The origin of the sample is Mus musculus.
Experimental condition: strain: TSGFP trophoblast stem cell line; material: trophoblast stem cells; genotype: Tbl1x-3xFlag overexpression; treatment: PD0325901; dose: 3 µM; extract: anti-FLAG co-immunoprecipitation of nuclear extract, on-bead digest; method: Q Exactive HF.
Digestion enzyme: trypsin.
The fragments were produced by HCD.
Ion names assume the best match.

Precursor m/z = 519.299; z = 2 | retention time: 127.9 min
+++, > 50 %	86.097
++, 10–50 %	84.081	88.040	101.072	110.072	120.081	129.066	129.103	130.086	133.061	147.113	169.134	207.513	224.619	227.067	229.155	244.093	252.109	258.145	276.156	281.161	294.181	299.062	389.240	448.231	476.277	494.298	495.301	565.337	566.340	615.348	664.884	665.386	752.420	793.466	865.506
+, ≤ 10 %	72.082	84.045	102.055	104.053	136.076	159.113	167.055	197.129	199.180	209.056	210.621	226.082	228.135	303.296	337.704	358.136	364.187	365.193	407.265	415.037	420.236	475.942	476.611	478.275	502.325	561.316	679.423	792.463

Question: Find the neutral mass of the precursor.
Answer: 1036.583 Da; that is (m/z − 1.00728) times 2.

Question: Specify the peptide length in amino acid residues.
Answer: It has 9 residues.

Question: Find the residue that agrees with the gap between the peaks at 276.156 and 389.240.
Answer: Delta = 113.084; match: leucine or isoleucine (L/I) (residue mass 113.084).

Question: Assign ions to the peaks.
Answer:
84.045 imm. E-H2O
84.081 imm. K-NH3
86.097 imm. L/I
102.055 imm. E
129.103 y1-H2O
130.086 y1-NH3
136.076 imm. Y
147.113 y1
258.145 y2-H2O
276.156 y2
337.704 y6++
364.187 b3
389.240 y3

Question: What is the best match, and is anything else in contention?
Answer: SLYIATIEK, 99%

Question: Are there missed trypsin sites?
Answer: No missed cleavages.

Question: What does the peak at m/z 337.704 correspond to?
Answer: The peak at m/z 337.704 is assigned to y6++, which represents the last 6 residues (IATIEK), charge 2+.